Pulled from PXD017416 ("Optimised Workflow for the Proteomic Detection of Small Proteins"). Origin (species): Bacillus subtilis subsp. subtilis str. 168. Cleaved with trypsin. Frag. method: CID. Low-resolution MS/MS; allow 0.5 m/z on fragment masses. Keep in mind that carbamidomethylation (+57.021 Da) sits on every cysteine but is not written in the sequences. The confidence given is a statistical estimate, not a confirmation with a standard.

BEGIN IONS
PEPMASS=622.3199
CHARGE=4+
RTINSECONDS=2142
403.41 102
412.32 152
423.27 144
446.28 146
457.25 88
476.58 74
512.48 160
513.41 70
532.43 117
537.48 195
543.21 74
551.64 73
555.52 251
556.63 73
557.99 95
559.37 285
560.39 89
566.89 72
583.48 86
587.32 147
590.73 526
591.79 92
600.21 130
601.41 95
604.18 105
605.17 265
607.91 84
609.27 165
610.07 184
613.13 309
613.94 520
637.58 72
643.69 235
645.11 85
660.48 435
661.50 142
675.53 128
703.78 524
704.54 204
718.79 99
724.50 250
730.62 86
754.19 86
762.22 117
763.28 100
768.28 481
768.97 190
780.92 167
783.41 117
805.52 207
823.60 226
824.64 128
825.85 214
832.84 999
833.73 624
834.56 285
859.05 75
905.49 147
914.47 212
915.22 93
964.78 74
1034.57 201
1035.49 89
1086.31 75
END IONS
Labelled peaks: {"446.28": "y4", "559.37": "y5", "660.48": "y6", "476.58": "b7^2+", "590.73": "b9^2+", "964.78": "b15^2+", "412.32": "b6^2+ or y7^2+", "703.78": "b11^2+ or y12^2+", "768.28": "b12^2+ or y13^2+", "805.52": "b6-18 or y7-18", "823.60": "y7 or b6", "832.84": "y14^2+ or b13^2+", "560.39": "y5 M+1", "661.50": "y6 M+1"}
Potential peptides:
* LYRSFRQEVPEEEYTIELGK, probability 99%
Mods: none | Monoisotopic mass: 2485.2489 Da | Cleavages seen: 5 of 19 | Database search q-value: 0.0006 | Taxon: Bacillus subtilis